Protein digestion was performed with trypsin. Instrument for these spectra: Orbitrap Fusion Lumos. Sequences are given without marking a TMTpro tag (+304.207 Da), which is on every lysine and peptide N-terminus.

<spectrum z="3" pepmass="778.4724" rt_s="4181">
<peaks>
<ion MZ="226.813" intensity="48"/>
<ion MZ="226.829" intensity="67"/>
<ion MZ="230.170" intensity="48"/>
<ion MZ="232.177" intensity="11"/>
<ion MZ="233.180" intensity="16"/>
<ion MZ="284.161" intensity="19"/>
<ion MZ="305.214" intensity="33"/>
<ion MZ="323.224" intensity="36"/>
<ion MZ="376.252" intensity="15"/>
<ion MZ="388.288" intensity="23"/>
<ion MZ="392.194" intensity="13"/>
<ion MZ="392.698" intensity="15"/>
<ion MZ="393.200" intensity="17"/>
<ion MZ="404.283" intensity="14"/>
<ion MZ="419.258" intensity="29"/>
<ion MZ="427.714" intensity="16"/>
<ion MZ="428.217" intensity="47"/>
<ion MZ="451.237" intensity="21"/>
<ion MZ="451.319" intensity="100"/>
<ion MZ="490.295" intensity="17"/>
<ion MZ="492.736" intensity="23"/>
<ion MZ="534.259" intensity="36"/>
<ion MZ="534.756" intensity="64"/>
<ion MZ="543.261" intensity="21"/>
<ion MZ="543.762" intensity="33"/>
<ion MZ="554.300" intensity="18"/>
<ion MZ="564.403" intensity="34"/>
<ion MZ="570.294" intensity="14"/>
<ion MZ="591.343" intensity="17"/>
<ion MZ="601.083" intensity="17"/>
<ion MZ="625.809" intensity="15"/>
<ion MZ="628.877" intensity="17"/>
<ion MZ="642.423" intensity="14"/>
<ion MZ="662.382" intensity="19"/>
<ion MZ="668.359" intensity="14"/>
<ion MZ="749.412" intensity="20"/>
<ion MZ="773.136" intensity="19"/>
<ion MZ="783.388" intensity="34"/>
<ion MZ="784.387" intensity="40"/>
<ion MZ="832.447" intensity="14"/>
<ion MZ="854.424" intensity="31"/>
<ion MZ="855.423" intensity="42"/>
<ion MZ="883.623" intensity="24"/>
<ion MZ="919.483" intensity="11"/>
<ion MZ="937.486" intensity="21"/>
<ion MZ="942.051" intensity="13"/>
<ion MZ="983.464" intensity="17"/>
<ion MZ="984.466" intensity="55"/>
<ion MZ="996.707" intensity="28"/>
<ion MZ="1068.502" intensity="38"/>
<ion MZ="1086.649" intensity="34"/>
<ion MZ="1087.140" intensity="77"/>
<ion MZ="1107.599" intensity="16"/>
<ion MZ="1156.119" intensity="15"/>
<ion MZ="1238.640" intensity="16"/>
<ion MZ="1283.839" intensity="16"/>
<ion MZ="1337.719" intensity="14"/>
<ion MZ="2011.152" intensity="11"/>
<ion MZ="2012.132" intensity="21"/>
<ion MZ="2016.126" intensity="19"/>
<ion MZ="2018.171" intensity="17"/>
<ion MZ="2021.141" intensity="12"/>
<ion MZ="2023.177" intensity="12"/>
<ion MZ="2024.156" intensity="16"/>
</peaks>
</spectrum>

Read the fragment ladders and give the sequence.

Precursor m/z 778.4724 at 3+ works out to 2332.395 Da neutral mass.

In the y series, reading runs from the C-terminus and begins at water plus a proton (19.018):
y1 451.319: +432.301 = K(+304.21)
y2 883.623: +432.304 = K(+304.21)
y3 996.707: +113.084 = L/I
y ion 1283.839: +287.132 = a gap that could be M + R, or T + W
MH+ exceeds the last y ion by 1049.56, corresponding to a stretch of undetermined residues

The b ions, taken from the N-terminus, build up from a proton (1.007):
b1 419.258: +418.251 = N with the terminal +304.21
b2 490.295: +71.037 = A
b3 591.343: +101.048 = T
b4 662.382: +71.039 = A
b5 749.412: +87.030 = S
b7 937.486: +188.074 = a gap that could be G + M, or S + T
b9 1107.599: +170.113 = a gap that could be A + V, or G + L/I
b10 1238.640: +131.041 = M
b11 1337.719: +99.079 = V
What remains between the final b ion and the whole peptide (MH+, less water)? 977.67 = a stretch of undetermined residues

b 937.486 plus y 1283.839 differs from the neutral mass plus two protons by 113.08 = L/I
b 1107.599 plus y 1283.839 differs from the neutral mass plus two protons by 57.03 = G

Reading, N- to C-terminus: NATAS<gap 188.074>LGMVLKK (unresolved stretches are given as masses). L stands for leucine or isoleucine, which have the same mass.

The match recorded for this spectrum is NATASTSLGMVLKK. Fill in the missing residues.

188.074 = TS (calculated 188.080)
The whole peptide comes to 2332.397 Da, against 2332.395 measured.

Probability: 99%
Peak identities: intact tag 305.214 | b1 419.258 | y1 451.319 | b2 490.295 | b3 591.343 | y6++ 642.423 | b4 662.382 | b5 749.412 | b6-H2O 832.447 | y2 883.623 | b7-H2O 919.483 | b7 937.486 | b13++ 942.051 | y3 996.707 | b9 1107.599 | b10 1238.640 | y6 1283.839 | b11 1337.719